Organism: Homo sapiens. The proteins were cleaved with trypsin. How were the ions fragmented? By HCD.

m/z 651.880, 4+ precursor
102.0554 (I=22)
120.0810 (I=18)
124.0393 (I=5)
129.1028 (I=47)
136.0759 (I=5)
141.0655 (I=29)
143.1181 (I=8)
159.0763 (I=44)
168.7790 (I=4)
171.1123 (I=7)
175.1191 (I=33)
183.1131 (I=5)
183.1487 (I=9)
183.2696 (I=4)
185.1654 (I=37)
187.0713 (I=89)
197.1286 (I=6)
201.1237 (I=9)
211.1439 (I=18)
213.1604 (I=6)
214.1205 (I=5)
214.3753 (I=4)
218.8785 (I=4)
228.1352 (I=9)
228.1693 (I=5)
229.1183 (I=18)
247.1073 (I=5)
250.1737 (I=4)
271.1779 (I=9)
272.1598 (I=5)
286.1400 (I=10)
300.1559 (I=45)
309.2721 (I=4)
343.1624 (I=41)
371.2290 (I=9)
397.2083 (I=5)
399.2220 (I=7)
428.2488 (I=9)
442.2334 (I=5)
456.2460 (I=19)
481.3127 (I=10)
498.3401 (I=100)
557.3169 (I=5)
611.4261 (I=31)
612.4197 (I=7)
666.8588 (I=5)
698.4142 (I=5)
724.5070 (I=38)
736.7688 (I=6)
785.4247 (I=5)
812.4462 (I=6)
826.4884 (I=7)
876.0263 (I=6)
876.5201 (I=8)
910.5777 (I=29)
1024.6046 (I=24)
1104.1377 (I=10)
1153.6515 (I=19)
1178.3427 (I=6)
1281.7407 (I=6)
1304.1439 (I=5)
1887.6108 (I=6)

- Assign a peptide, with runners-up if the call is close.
  GELVGGLDIVKELKENGELLPILR (0.99)

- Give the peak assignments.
  Imm-E: 102.0554
GL-CO internal: 143.1181
a2+: 159.0763
GL internal: 171.1123
y1+: 175.1191
LP-CO internal: 183.1487
LV-CO internal: 185.1654
b2+: 187.0713
LD-CO internal: 201.1237
LP internal: 211.1439
LV internal: 213.1604
VGG internal: 214.1205
GGL internal: 228.1352
VK internal: 228.1693
LD internal: 229.1183
y2-NH3+: 271.1779
a3+: 272.1598
GLD internal: 286.1400
b3+: 300.1559
GGLD internal: 343.1624
a4+: 371.2290
b4+: 399.2220
a5+: 428.2488
b5+: 456.2460
y4-NH3+: 481.3127
y4+: 498.3401
y5+: 611.4261
y6+: 724.5070
y14++: 826.4884
y15++: 876.0263
y15++ iso1: 876.5201
y8+: 910.5777
y9+: 1024.6046
y10+: 1153.6515
y11+: 1281.7407

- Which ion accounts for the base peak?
  At m/z 498.3401 the ion is y4+, which denotes the last 4 residues (PILR), charge 1+.

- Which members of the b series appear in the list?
  b2, b3, b4 and b5.

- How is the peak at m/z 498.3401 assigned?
  That's y4+ at m/z 498.3401, in other words the last 4 residues (PILR), charge 1+.